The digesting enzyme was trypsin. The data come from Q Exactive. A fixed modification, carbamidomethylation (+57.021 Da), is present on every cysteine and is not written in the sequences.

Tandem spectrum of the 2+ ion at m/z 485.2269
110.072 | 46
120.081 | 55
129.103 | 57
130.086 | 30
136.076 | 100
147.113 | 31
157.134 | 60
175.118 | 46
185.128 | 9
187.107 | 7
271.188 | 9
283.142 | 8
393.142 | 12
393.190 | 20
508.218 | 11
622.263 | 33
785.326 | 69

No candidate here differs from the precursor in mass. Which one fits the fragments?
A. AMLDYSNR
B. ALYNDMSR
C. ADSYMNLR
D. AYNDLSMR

The answer is B. Match counts for b and y ions: 1 for A, 6 for B, 1 for C and 2 for D.

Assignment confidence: 99%
Annotated peaks: 175.118 is y1+; 393.190 is y3+; 508.218 is y4+; 622.263 is y5+; 785.326 is y6+; 185.128 is b2+; 157.134 is a2+; 393.142 is internal YND; 136.076 is imm Y